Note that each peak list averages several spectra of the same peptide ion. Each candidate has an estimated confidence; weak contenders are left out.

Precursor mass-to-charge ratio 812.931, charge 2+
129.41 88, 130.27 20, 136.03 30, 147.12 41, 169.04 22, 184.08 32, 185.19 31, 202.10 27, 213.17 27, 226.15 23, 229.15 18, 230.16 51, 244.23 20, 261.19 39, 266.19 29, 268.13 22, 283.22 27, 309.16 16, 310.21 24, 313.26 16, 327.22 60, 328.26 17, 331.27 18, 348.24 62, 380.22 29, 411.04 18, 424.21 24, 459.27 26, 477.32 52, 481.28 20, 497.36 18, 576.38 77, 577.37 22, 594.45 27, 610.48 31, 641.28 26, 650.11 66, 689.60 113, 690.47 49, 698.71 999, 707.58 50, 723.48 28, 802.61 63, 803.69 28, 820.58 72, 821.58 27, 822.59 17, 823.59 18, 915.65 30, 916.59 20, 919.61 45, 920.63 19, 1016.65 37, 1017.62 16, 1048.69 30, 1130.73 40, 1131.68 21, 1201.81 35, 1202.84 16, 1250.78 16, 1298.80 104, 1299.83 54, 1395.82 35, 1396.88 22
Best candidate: NDPPANTLLIVESNK (0.99)
Modified residues: none | Elemental formula: C70H117N19O25 | Monoisotopic mass: 1623.8468 Da | Cleavages seen: 10 of 14
Fragment matches: {"y1": 147.12, "y2": 261.19, "y3": 348.24, "y5": 576.38, "y7": 802.61, "y8": 915.65, "y9": 1016.65, "y11": 1201.81, "y12": 1298.80, "y12^2": 650.11, "y13": 1395.82, "y13^2": 698.71, "b2": 230.16, "b3": 327.22, "b4": 424.21, "y2-17": 244.23, "y3-17": 331.27, "y4-18": 459.27, "b2-17": 213.17, "b3-18": 309.16, "b3-17": 310.21, "b9-17": 919.61, "a2": 202.10, "y6 or y13-18^2": 689.60, "y5 M+1": 577.37, "y7 M+1": 803.69, "y8 M+1": 916.59, "b9-17 M+1": 920.63, "y9 M+1": 1017.62, "y11 M+1": 1202.84, "y12 M+1": 1299.83, "y13 M+1": 1396.88}

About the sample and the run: The material is from Zea mays. The peptide ions were fragmented by HCD. Low-resolution MS/MS; allow 0.5 m/z on fragment masses.